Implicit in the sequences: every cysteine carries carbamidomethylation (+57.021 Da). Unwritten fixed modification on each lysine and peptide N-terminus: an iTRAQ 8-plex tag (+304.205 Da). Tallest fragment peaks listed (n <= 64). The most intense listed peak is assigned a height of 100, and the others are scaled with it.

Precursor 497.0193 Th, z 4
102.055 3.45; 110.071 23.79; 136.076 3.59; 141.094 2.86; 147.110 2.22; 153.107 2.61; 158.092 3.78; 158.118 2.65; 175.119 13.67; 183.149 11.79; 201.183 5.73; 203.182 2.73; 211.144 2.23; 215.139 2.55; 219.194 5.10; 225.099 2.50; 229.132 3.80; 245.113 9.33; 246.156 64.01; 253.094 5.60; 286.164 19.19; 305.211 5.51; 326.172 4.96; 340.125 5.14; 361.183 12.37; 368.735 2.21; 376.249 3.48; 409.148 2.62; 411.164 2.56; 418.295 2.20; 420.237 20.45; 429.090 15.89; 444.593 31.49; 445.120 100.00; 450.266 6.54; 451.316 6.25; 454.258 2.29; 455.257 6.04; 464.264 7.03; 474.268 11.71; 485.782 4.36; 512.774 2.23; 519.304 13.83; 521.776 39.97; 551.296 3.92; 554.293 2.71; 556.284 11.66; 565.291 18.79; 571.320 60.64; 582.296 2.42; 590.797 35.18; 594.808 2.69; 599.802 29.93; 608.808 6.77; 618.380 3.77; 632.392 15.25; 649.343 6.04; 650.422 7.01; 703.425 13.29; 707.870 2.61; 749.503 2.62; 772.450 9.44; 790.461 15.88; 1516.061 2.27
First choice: DVLASHDSSVVPLDAR, probability 99%
Monoisotopic mass: 1984.0532 Da; Matched intensity: 63%; From protein: Conserved oligomeric Golgi complex subunit 6 (Cog6, Q68FP9); Residues: 451-466; Precursor neutral mass: 1984.048 Da
Fragment matches: 110.071 [H immonium]; 158.092 [y1-NH3]; 175.119 [y1]; 183.149 [internal-PL-CO]; 211.144 [internal-PL]; 225.099 [internal-SH]; 229.132 [y2-NH3]; 246.156 [y2]; 253.094 [internal-HD]; 286.164 [y5 2+]; 305.211 [cleaved tag]; 326.172 [internal-PLD]; 340.125 [internal-SHD]; 361.183 [y3]; 411.164 [internal-ASHD]; 420.237 [b1]; 455.257 [b6-H2O 2+]; 464.264 [b6 2+]; 474.268 [y4]; 512.774 [b7-H2O 2+]; 519.304 [b2]; 521.776 [b7 2+]; 554.293 [y5-NH3]; 556.284 [b8-H2O 2+]; 565.291 [b8 2+]; 571.320 [y5]; 599.802 [b9-H2O 2+]; 608.808 [b9 2+]; 632.392 [b3]; 649.343 [b10-H2O 2+]; 703.425 [b4]; 707.870 [b11 2+]; 772.450 [b5-H2O]; 790.461 [b5]

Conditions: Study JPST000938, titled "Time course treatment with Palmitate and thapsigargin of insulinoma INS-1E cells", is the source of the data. The biological source of the sample is Rattus rattus. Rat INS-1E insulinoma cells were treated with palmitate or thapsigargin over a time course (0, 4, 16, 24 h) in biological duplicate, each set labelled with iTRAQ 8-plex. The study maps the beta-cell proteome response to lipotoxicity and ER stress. Sample details: material: INS-1E insulinoma cells; strain: INS-1E. Digestion: trypsin. Instrument: LTQ Orbitrap Velos; fragmentation: HCD.